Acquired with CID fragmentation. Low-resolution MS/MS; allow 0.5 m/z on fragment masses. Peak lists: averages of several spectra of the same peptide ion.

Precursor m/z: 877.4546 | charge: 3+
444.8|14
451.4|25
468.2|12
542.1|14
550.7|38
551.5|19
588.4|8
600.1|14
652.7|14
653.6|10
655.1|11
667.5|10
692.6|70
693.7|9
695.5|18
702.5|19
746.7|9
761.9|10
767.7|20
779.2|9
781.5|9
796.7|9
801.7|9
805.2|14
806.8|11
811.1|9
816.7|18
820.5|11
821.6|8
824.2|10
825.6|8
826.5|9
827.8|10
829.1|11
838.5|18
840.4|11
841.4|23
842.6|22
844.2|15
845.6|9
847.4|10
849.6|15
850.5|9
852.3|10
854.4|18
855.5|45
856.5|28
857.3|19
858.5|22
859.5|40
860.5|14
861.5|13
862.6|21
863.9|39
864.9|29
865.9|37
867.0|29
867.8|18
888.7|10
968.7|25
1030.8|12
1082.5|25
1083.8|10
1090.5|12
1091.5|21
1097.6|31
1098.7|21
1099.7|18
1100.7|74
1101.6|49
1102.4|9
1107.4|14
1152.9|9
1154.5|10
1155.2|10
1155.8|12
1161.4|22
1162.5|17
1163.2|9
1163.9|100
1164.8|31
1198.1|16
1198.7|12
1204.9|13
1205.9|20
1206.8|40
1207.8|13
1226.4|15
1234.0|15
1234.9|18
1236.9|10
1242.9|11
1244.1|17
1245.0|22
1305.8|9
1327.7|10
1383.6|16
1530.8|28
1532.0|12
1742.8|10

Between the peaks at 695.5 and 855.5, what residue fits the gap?
The step is 160.0; cysteine (C) with carbamidomethylation has residue mass 160.0 and matches it.

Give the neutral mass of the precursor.
The calculation (m/z − 1.00728) × 3 returns 2629.342 Da.

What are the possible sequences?
(+304.21)-YGGLC(+57.02)LETQGFPDSVNHK(+304.21), probability 0.99

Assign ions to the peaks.
1100.7 y7 | 692.6 b10^2 | 1101.6 y7 13C | 855.5 b5 | 550.7 y7^2 | 1097.6 b7 | 856.5 b5 13C | 1530.8 b11 | 968.7 y14^2 or b6 | 451.4 y1 | 1098.7 b7 13C | 767.7 y11^2 | 702.5 y3 | 695.5 b4 | 444.8 y5^2 | 1532.0 b11 13C | 1090.5 b17^2 | 1198.7 b8 | 888.7 y5 or y13^2 | 667.5 a4 | 801.7 y4 | 588.4 y2

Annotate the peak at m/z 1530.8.
At m/z 1530.8: b11, corresponding to the first 11 residues (YGGLCLETQGF), charge 1+.

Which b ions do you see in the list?
b4, b5, b7, b8, b10, b11 and b17.